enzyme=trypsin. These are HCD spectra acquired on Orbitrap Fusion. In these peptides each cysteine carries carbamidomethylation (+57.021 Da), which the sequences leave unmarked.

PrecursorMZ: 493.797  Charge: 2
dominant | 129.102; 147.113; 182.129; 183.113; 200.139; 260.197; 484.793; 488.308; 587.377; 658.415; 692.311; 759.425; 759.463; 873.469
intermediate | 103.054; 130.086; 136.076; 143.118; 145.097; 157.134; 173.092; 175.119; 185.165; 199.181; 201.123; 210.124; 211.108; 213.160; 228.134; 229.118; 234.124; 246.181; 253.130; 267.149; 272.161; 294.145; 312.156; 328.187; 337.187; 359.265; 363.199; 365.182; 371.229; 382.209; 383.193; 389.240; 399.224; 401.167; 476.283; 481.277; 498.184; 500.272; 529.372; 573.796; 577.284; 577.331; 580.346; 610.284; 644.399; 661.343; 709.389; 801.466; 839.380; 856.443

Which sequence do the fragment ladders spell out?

The precursor ion at m/z 493.797 carries charge 2+, so its neutral mass is 985.579 Da.

y series, read from the C-terminus, beginning at water plus a proton (19.018):
y1 147.113: +128.095 = K
y2 260.197: +113.084 = L/I
y3 389.240: +129.043 = E
y4 488.308: +99.068 = V
y5 587.377: +99.069 = V
y6 658.415: +71.038 = A
y7 759.463: +101.048 = T
Last y ion to MH+: 227.12 = possibly A + R, or L/I + N, or Q + V (order not shown)

So far the sequence reads (227.12 Da)TAVVELK, with masses in place of the unread parts. I and L are not distinguished.

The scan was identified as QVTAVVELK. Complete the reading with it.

227.12 Da is QV, whose residues add up to 227.127.
Peptide mass: 985.581 Da (calculated).

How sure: high
What each peak is: y1-H2O (129.102), y1-NH3 (130.086), int. TA-CO (145.097), y1 (147.113), int. TA (173.092), int. VT-H2O (183.113), a2 (200.139), int. VT (201.123), b2-H2O (210.124), b2-NH3 (211.108), b2 (228.134), int. VE (229.118), y2 (260.197), int. VTA (272.161), b3-NH3 (312.156), int. VVE (328.187), y3-H2O (371.229), b4-H2O (382.209), b4-NH3 (383.193), y3 (389.240), int. AVVE (399.224), b5-H2O (481.277), precursor-H2O++ (484.793), y4 (488.308), b6-H2O (580.346), y5 (587.377), y6 (658.415), b7-H2O (709.389), y7 (759.463)
Likely interfering peptide: LNDDGIIVK/2 at m/z 493.78, with y2 (246.181), y3 (359.265), y5 (529.372), y6 (644.399), y7 (759.425), y8 (873.469)